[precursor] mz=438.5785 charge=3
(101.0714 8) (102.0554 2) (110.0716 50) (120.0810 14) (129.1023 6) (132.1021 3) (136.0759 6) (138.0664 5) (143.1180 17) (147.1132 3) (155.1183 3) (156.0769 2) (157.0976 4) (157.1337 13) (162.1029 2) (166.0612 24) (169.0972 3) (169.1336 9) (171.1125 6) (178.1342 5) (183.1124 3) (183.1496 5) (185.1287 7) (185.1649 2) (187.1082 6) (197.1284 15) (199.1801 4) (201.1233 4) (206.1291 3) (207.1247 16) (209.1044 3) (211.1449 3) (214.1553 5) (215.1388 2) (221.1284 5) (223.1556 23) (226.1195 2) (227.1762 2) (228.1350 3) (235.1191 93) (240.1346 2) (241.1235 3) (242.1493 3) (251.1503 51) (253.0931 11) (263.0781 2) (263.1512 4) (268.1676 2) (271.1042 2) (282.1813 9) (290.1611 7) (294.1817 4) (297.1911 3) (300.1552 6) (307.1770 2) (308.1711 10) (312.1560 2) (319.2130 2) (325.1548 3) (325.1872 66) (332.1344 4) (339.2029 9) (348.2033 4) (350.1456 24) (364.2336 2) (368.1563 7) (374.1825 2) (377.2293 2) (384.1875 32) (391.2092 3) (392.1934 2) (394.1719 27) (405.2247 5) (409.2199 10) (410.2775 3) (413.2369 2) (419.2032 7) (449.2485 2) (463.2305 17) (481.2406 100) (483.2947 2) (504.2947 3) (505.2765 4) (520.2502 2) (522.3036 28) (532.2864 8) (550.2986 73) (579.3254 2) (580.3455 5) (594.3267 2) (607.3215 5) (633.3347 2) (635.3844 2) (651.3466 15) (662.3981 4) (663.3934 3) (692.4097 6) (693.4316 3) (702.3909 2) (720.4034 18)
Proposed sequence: HLGELLGIPHDL
How sure: near certain, 99%
Other candidates: none close
PTMs: none; Precursor error: -0.2 ppm; Intensity explained: 63%; Bonds covered: 8 of 11; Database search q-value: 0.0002; Protein's organism: Saccharomyces cerevisiae; Precursor neutral mass: 1312.714 Da; Termini: one end was not made by the enzyme; Residues whose order the peaks leave open: H1-L2, E4-L5, H10-D11
Assigned peaks:
ion	m/z
y1	132.1021
y3	384.1875
y4	481.2406
y4++	241.1235
y5	594.3267
y6	651.3466
b2	251.1503
b3	308.1711
b5	550.2986
b7	720.4034
y4-H2O	463.2305
y6-H2O	633.3347
b3-H2O	290.1611
b4-H2O	419.2032
b7-H2O	702.3909
a2	223.1556
a5	522.3036
a7	692.4097
LG-CO internal	143.1180
LG internal	171.1125
IP-CO internal	183.1496
LL-CO internal	199.1801
PH-CO internal	207.1247
IP internal	211.1449
LL internal	227.1762
PH internal	235.1191
HD internal	253.0931
GIP internal	268.1676
LGE internal	300.1552
IPH internal	348.2033
PHD internal	350.1456
GIPH internal	405.2247
LGEL internal	413.2369
E immonium	102.0554
H immonium	110.0716

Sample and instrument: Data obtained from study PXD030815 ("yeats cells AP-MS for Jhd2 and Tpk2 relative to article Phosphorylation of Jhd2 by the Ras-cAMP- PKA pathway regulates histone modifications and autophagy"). The material is from Saccharomyces cerevisiae. Conditions of this sample: material: affinity-purified protein complexes from cell lysate; medium: YPD rich medium; time: grown to OD600 1.0; extract: anti-FLAG or IgG bead affinity purification, on-bead trypsin digest. The proteins had been digested by trypsin. Precursors were fragmented using HCD; instrument: Q Exactive HF.